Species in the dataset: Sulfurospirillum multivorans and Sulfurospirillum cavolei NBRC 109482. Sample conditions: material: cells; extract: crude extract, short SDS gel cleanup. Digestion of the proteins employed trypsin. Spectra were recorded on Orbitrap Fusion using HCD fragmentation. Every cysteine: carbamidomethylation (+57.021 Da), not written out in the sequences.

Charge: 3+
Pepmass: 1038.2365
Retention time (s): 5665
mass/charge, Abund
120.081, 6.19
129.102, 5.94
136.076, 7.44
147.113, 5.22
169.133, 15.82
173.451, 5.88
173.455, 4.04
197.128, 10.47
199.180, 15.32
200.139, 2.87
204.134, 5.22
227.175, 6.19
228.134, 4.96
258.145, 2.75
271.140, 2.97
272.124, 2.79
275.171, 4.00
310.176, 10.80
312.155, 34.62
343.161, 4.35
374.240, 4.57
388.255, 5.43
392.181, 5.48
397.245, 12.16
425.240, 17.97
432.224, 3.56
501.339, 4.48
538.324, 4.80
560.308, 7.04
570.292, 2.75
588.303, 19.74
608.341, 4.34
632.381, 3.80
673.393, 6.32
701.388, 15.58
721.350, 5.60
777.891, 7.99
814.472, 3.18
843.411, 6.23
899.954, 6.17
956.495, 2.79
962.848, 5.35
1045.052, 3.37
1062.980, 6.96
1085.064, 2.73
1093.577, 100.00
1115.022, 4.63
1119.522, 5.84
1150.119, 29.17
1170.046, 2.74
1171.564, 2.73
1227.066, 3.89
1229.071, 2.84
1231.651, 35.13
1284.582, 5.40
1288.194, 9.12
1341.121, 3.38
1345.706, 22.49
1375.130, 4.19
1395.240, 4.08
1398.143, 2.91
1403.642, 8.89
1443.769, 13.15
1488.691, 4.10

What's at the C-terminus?
K = lysine.

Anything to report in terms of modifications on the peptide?
No, none to report.

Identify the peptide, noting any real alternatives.
1. IIPVDIYLPGCAPRPETLQYALMLLQK, high

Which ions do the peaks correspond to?
129.102 [y1-H2O] | 136.076 [imm. Y] | 147.113 [y1] | 169.133 [internal PV-CO] | 197.128 [internal PV] | 199.180 [a2] | 227.175 [b2] | 258.145 [y2-NH3] | 275.171 [y2] | 312.155 [internal PVD] | 388.255 [y3] | 392.181 [internal DIY] | 425.240 [internal IPVD] | 501.339 [y4] | 538.324 [b5] | 588.303 [internal PVDIY] | 632.381 [y5] | 701.388 [internal PVDIYL] | 814.472 [b7] | 962.848 [y25³⁺] | 1045.052 [y18²⁺] | 1085.064 [y19-NH3²⁺] | 1093.577 [y19²⁺] | 1150.119 [y20²⁺] | 1231.651 [y21²⁺] | 1288.194 [y22²⁺] | 1345.706 [y23²⁺] | 1395.240 [y24²⁺] | 1443.769 [y25²⁺]